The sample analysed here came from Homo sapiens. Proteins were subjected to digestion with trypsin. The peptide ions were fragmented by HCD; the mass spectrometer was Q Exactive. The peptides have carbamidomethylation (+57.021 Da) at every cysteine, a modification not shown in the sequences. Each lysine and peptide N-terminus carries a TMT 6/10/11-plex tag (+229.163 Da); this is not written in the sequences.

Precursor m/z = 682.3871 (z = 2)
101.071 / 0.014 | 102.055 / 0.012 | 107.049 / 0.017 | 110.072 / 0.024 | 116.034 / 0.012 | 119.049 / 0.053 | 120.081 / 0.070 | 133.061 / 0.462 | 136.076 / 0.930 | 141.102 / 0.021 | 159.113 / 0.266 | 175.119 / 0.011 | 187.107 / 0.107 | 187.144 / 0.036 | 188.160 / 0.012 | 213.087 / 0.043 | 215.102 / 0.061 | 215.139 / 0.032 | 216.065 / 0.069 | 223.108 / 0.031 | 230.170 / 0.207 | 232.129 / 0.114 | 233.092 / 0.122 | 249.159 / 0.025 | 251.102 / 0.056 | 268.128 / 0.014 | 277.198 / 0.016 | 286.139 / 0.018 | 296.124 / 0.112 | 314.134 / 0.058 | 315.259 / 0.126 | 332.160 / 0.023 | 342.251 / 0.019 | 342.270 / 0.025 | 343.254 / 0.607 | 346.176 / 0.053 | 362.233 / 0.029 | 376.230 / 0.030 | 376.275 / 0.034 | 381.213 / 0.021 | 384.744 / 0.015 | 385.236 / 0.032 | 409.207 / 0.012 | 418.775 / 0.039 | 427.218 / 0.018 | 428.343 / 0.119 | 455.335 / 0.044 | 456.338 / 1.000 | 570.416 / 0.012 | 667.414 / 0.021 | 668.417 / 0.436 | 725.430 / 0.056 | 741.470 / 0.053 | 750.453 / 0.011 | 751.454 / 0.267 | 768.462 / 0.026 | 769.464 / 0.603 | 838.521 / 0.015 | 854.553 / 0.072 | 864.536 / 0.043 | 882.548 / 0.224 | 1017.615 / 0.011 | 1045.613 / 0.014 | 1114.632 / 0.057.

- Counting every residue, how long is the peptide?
  Residues: 10.

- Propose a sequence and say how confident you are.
  #1 LIPDTLYSVN | 0.99

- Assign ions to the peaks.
  133.061 y1+ +N | 232.129 y2+ +V | 343.254 b1+ +L | 456.338 b2+ +I | 668.417 b4+ +PD | 769.464 b5+ +T | 882.548 b6+ +L | 1045.613 b7+ +Y | 116.034 y1-NH3+ | 215.102 y2-NH3+ | 751.454 b5-H2O+ | 864.536 b6-H2O+ | 1114.632 b8-H2O+ | 315.259 a1+ | 428.343 a2+ | 741.470 a5+ | 854.553 a6+ | 1017.615 a7+ | 159.113 SV-CO internal | 187.107 SV internal | 187.144 TL-CO internal | 213.087 PD internal | 215.139 TL internal | 223.108 YS-CO internal | 233.092 YS-H2O internal | 251.102 YS internal | 296.124 PDT-H2O internal | 314.134 PDT internal | 427.218 IPDT internal | 136.076 immonium Y | 230.170 cleaved tag

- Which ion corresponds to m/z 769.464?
  m/z 769.464 represents b5+, namely the first 5 residues (LIPDT), charge 1+.